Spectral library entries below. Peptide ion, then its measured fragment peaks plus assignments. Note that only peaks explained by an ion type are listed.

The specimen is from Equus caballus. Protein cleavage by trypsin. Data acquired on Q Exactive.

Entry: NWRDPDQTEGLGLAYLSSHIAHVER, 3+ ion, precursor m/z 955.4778
101.072  19 Q immonium / 110.072  67 H immonium / 112.087  22 R-NH3 immonium / 136.076  92 Y immonium
143.118  26 GL-CO internal / 157.109  31 y1-H2O / 159.092  14 W immonium / 171.113  32 GL internal
175.119  58 y1 / 228.135  9 GLG internal / 237.135  14 HV internal / 242.151  12 GLA internal
273.135  20 a2 / 304.162  21 y2 / 403.231  20 y3 / 431.238  21 y7(2+)
457.230  17 b3 / 507.225  13 b8(2+) / 518.270  21 y9(2+) / 540.291  29 y4
572.259  39 b4 / 591.250  12 b10-H2O(2+) / 600.256  30 b10(2+) / 611.326  73 y5
656.344  9 y11(2+) / 676.801  17 b12-NH3(2+) / 685.311  28 b12(2+) / 691.862  18 y12(2+)
724.411  54 y6 / 784.338  38 b6 / 861.473  26 y7 / 912.398  12 b7
948.501  43 y8 / 1035.534  100 y9 / 1142.483  21 b9 / 1148.618  61 y10
1199.507  44 b10 / 1311.683  52 y11 / 1369.614  39 b12 / 1382.722  51 y12
1552.815  22 y14
Reliability: near certain, 99%